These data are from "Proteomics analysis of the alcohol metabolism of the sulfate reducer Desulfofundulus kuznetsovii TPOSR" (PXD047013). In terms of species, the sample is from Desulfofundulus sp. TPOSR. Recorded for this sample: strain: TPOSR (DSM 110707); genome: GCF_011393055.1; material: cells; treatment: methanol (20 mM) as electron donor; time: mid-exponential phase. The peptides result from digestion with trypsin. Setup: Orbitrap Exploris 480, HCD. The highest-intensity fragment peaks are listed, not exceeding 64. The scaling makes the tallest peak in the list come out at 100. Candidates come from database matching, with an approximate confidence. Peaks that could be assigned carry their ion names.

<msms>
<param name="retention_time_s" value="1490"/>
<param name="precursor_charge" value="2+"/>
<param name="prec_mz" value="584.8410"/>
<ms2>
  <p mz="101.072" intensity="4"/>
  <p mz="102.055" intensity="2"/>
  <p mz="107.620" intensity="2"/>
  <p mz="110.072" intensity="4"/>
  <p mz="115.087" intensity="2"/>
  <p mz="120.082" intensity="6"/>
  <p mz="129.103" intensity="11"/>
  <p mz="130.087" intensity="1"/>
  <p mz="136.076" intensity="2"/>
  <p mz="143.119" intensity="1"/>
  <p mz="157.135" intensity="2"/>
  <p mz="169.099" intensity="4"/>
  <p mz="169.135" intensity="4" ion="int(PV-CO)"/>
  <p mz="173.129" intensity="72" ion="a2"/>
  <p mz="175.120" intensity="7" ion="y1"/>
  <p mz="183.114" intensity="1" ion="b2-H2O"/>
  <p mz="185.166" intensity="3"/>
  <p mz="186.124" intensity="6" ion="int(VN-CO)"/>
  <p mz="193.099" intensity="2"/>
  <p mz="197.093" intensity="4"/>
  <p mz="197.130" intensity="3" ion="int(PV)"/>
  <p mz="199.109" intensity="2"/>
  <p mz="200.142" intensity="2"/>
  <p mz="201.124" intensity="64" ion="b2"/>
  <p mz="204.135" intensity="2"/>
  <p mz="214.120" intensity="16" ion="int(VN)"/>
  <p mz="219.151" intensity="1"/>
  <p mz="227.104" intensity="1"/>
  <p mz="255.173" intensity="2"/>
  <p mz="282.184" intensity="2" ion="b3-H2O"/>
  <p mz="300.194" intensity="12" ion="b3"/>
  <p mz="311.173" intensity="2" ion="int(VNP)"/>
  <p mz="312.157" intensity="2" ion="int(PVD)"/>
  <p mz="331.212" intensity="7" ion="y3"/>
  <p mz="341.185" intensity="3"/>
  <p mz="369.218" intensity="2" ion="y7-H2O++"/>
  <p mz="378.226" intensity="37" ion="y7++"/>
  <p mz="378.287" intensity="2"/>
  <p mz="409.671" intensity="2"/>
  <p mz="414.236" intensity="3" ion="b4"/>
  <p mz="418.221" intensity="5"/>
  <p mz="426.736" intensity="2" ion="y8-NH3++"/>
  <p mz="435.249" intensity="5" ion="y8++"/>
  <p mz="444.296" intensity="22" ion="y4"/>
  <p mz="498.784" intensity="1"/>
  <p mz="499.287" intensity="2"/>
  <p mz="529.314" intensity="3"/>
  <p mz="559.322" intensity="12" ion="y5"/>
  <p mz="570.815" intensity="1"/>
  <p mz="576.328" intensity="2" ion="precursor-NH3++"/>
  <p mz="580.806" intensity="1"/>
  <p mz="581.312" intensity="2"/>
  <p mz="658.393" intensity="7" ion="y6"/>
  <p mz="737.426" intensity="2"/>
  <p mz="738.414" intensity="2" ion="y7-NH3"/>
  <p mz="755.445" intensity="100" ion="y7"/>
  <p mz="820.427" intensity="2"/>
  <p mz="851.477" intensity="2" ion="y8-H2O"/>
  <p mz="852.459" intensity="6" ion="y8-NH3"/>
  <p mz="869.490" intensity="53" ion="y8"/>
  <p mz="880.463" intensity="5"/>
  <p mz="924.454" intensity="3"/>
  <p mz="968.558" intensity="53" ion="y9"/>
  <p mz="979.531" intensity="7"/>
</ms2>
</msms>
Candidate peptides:
  TVVNPVDIGVR (0.99)
PTMs: none
Error: +5.4 ppm
Matched intensity: 83%
Protein: FAD-dependent protein C-terminal domain-containing protein (SAMN02745219_00819, A0A1M6D481)
Residues: 226-236
Neutral mass: 1167.667 Da
Specificity: one end was not made by the enzyme